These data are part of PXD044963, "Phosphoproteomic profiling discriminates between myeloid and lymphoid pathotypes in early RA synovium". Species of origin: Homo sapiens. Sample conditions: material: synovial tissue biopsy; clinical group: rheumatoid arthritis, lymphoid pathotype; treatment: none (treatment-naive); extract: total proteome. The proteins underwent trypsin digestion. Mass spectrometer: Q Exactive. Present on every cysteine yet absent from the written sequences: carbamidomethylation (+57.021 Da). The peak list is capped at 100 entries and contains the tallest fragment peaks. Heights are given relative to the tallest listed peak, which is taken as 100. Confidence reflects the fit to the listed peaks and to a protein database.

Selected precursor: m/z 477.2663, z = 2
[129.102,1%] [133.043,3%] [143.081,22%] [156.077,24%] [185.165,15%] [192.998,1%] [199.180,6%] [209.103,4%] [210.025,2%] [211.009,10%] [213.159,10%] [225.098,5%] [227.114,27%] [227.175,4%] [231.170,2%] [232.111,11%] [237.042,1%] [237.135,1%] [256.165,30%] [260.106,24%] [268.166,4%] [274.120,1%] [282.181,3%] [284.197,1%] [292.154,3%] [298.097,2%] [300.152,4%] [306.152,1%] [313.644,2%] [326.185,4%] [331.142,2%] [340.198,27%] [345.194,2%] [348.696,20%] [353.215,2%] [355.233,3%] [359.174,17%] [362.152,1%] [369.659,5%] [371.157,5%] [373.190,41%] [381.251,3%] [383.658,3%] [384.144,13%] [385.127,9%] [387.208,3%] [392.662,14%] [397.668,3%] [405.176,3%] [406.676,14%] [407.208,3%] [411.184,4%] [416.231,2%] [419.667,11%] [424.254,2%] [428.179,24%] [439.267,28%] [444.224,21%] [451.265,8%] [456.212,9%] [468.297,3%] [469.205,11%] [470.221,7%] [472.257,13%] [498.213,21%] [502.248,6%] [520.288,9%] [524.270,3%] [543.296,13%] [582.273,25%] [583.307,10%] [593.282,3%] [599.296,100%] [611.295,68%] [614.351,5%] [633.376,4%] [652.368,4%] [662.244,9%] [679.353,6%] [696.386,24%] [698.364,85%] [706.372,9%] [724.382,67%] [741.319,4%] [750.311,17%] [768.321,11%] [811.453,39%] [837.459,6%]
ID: [+43.0058]-VLVWHTR
Estimated confidence: outside chance
Peak identities:
y4	599.296
y4(2+)	300.152
y5	698.364
y6	811.453
b1	143.081
b2	256.165
b3	355.233
y4-NH3	582.273